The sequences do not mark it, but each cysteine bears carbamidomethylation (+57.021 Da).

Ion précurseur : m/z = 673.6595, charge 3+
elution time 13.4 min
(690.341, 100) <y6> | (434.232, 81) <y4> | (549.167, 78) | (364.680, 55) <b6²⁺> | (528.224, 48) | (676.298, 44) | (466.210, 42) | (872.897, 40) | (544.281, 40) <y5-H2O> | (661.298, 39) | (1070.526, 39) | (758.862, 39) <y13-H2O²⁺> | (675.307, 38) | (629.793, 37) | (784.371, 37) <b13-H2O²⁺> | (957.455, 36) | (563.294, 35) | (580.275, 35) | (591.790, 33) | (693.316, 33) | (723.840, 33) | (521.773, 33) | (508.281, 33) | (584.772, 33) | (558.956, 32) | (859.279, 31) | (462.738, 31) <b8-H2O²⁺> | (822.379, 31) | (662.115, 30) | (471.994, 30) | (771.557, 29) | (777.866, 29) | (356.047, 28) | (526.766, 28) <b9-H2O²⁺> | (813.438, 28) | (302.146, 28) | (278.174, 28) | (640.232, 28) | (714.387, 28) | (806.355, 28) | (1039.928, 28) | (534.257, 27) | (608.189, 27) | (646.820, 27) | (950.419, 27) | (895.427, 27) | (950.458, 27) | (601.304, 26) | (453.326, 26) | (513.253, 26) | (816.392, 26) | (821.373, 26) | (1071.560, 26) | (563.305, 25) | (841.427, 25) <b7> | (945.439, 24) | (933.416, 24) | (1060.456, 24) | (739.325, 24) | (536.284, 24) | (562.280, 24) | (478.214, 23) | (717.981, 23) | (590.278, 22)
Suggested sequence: LQDKDQLTQQMQQGTTR (prob. 0.25)
Neutral mass: 2017.957 Da

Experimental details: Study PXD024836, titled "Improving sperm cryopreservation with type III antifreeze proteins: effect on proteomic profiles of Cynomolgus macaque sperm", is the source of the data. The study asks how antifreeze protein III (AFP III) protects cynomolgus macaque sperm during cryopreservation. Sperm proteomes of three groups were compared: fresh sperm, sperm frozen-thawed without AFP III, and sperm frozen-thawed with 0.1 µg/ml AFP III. Cleavage enzyme: trypsin. Instrument of acquisition: timsTOF Pro.